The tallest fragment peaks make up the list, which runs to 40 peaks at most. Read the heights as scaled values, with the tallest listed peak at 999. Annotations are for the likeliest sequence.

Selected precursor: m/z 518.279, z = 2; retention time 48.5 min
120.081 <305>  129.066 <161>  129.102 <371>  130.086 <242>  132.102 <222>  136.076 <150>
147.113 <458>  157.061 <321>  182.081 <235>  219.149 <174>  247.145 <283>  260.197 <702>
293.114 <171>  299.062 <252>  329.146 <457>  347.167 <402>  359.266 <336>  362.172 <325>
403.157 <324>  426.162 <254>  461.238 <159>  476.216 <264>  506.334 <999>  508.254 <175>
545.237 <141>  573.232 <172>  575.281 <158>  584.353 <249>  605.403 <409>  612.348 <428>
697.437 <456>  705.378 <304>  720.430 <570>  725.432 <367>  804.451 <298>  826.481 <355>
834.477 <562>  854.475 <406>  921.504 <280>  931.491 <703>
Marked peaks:
- 147.113: y1 +K
- 260.197: y2 +L
- 359.266: y3 +V
- 506.334: y4 +F
- 605.403: y5 +V
- 720.430: y6 +D
- 834.477: y7 +N
- 921.504: y8 +S
- 129.102: y1-18
- 130.086: y1-17
- 329.146: internal-NDV
- 362.172: internal-DVF
- 461.238: internal-DVFV
- 476.216: internal-NDVF
- 120.081: immonium F
Sequence: NSNDVFVLK
Chance of being right: 99%
Other contenders: none in contention
Modifications: none
Molecular formula: C46H74N12O15
Theoretical neutral mass: 1034.5397 Da
Measured neutral mass: 1034.543 Da
Order taken from the database: none

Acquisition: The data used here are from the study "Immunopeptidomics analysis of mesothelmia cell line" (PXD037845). Sample from Homo sapiens. These peptides were analyzed without prior protease digestion. Instrument = Orbitrap Fusion.